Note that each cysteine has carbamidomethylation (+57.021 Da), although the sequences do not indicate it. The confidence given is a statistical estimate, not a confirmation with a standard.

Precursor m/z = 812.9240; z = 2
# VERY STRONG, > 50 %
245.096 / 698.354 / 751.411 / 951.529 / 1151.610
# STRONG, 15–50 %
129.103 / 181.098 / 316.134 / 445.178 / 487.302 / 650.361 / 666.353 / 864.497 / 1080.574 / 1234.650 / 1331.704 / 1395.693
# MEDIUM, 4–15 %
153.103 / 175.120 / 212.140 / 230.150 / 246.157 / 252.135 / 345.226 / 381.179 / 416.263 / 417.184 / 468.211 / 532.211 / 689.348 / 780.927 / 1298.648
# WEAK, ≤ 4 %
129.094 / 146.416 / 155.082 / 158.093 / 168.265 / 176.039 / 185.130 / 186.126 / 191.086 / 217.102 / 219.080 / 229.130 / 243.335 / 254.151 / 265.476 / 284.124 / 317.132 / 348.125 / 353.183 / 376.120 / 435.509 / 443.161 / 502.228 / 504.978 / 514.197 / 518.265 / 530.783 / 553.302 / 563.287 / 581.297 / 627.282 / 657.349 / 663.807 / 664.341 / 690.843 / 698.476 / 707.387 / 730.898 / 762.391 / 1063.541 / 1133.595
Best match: TKPM[+15.9949]AESITYAAVAR (prob. 0.99)
PTMs: oxidation on M4 | Calculated monoisotopic mass: 1623.8290 Da | Mass error: +2.7 ppm | Source protein: Leukocyte-associated immunoglobulin-like receptor 1 (LAIR1, Q6GTX8) | Location: 272-286 | Observed mass: 1623.833 Da
Annotated peaks:
| m/z | ion |
|---|---|
| 698.354 | y13++ |
| 1151.610 | y11+ |
| 751.411 | y7+ |
| 951.529 | y9+ |
| 245.096 | PM[+15.9949] internal |
| 1080.574 | y10+ |
| 666.353 | y13-CH4SO++ |
| 864.497 | y8+ |
| 1331.704 | y13-CH4SO+ |
| 650.361 | y6+ |
| 487.302 | y5+ |
| 445.178 | PM[+15.9949]AE internal |
| 316.134 | PM[+15.9949]A internal |
| 1234.650 | y12-CH4SO+ |
| 1395.693 | y13+ |
| 381.179 | b7++ |
| 416.263 | y4+ |
| 246.157 | y2+ |
| 175.120 | y1+ |
| 689.348 | y13-H2O++ |
| 780.927 | p-CH4SO++ |
| 230.150 | b2+ |
| 345.226 | y3+ |
| 532.211 | PM[+15.9949]AES internal |
| 1298.648 | y12+ |
| 212.140 | b2-H2O+ |
| 348.125 | M[+15.9949]AE internal |
| 219.080 | M[+15.9949]A internal |
| 1063.541 | y10-NH3+ |
| 229.130 | y2-NH3+ |
| 217.102 | PM[+15.9949]-CO internal |
| 1133.595 | y11-H2O+ |
| 191.086 | M[+15.9949]A-CO internal |
| 158.093 | y1-NH3+ |

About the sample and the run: The analysed material came from Homo sapiens. Dissociation method: HCD.